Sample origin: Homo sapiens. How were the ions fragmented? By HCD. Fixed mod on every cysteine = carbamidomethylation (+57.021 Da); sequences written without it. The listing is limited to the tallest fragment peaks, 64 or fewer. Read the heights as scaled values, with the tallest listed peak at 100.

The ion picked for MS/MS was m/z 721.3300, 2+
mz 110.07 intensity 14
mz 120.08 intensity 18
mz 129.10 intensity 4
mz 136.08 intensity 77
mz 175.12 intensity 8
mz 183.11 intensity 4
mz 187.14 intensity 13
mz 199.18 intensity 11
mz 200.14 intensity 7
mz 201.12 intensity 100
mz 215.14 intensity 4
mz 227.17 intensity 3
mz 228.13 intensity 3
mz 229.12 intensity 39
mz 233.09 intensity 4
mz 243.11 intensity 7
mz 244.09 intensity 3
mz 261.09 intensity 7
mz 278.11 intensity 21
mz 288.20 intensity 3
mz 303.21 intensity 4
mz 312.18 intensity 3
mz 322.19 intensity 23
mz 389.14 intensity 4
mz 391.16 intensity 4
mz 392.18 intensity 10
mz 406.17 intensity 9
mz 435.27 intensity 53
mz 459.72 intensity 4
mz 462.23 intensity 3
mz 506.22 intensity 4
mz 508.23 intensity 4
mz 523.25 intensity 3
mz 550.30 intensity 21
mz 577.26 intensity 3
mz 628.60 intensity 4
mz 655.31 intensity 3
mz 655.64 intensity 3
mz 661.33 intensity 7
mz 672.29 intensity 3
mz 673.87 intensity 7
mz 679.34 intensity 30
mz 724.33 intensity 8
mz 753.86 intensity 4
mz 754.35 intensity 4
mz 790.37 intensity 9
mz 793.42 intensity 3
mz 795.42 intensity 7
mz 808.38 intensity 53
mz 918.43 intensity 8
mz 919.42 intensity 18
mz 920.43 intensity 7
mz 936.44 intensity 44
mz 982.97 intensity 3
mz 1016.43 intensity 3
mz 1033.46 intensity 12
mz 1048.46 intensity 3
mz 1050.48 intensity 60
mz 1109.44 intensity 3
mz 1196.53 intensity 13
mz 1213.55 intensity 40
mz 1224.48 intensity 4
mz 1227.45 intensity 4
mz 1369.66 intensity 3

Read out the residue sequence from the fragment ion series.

Neutral mass 1440.645 Da (precursor m/z 721.3300, 2+).

Here is the y series, read from the C-terminus and starting from water plus a proton (19.018):
y2 322.19: +303.17 = possibly F + R
y3 435.27: +113.08 = L/I
y4 550.30: +115.03 = D
y5 679.34: +129.04 = E
y6 808.38: +129.04 = E
y7 936.44: +128.06 = Q
y8 1050.48: +114.04 = N
y9 1213.55: +163.07 = Y
The gap from the last y ion to the whole peptide (MH+) is 228.10, which corresponds to possibly D + L/I, or E + V, or M + P, or N + N

b series read N-terminus first; origin at a proton (1.007):
b2 229.12: +228.11 = possibly D + L/I, or E + V, or M + P
b3 392.18: +163.06 = Y
b4 506.22: +114.04 = N

Together the steps give <228.11>YNQEEDL<303.17>, with each open stretch written as its mass. Mass does not tell L from I, so L stands for either.

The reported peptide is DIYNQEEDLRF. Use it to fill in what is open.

228.11: DI, 228.111 by calculation
303.17: RF, 303.170 by calculation
Peptide mass: 1440.652 Da (calculated).

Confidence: high, 99%
Annotated peaks: [(201.12, "a2"), (136.08, "Imm-Y"), (1050.48, "y8"), (808.38, "y6"), (435.27, "y3"), (936.44, "y7"), (1213.55, "y9"), (229.12, "b2"), (679.34, "y5"), (322.19, "y2"), (278.11, "internal YN"), (550.30, "y4"), (120.08, "Imm-F"), (919.42, "y7-NH3"), (1196.53, "y9-NH3"), (1033.46, "y8-NH3"), (392.18, "b3"), (790.37, "y6-H2O"), (406.17, "internal YNQ"), (918.43, "y7-H2O"), (243.11, "internal NQ"), (661.33, "y5-H2O"), (506.22, "b4"), (459.72, "y7-H2O^2"), (655.31, "y10-NH3^2")]